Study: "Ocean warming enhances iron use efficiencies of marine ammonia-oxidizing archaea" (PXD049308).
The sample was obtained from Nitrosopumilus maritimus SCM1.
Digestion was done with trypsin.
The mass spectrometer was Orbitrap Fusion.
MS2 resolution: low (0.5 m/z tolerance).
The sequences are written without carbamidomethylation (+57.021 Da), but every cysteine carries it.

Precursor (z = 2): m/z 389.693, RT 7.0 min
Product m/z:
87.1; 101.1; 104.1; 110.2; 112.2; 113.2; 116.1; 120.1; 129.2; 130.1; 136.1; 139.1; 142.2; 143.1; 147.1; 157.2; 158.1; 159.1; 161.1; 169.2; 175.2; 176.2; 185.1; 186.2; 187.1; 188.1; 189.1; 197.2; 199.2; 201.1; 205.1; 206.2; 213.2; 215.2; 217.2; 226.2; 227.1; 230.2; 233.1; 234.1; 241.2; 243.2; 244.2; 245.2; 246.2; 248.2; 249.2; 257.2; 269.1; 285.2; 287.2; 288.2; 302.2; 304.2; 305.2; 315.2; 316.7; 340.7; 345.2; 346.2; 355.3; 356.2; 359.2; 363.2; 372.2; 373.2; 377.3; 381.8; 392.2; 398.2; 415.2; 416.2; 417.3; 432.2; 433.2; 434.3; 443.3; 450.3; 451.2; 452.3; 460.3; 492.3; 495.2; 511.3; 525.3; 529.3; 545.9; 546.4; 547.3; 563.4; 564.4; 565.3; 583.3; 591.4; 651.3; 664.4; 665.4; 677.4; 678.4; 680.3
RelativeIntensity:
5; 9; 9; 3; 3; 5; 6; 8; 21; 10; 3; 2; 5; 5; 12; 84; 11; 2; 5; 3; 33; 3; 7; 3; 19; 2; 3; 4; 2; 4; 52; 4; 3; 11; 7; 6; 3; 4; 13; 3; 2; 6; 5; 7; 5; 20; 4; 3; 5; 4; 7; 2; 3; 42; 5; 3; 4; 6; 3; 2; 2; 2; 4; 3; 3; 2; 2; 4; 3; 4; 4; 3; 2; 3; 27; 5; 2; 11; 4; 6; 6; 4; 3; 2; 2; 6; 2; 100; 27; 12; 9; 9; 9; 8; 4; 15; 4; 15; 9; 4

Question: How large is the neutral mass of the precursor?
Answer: 777.371 Da; that is (m/z − 1.00728) times 2.

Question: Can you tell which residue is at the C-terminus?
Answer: Lysine [K].

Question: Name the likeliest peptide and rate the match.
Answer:
- MTEAQAK (prob. 0.85)
- something unlisted (prob. 0.15)

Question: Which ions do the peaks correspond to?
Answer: {"y5": 546.4, "a2": 205.1, "y5 iso1": 547.3, "b4": 433.2, "y1-H2O": 129.2, "b2": 233.1, "y1": 147.1, "b2-H2O": 215.2, "b4 iso1": 434.3, "b4-H2O": 415.2}

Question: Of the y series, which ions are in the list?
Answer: y1 and y5.